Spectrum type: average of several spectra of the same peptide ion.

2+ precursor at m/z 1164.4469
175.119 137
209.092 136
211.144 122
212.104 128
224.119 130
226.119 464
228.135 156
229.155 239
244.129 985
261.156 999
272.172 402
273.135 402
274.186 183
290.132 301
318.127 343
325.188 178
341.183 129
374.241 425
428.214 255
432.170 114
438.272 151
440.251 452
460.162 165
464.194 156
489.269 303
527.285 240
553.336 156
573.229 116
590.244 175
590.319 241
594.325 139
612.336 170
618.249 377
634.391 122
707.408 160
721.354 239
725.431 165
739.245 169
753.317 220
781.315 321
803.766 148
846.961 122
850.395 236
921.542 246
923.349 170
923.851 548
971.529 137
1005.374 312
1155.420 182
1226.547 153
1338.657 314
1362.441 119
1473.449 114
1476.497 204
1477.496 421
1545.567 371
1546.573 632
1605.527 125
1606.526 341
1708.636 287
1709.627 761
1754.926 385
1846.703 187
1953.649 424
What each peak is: y2 at 261.156; y3 at 374.241; y4 at 489.269; y5 at 590.319; y6 at 721.354; y7 at 850.395; y10 at 1226.547; b2 at 318.127; b4 at 618.249; b5 at 781.315; y2-17 at 244.129; a2 at 290.132; a5 at 753.317; MYH internal at 432.170; YHY internal at 464.194
Proposed sequence: WMYHYCCDNFDEMTDINK - very high
PTMs: none
Elemental formula: C101H138N24O32S4
Backbone bonds with an ion: 10 of 17
Source protein: Dual-specificity RNA methyltransferase RlmN (rlmN, P36979)
Residues: 48-65
Taxon: Escherichia coli
Order taken from the database: W1-M2, Y3-H4, C6-D8, N9-D11, N17-K18

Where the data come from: Sample organism: Escherichia coli. Peptide fragmentation: HCD.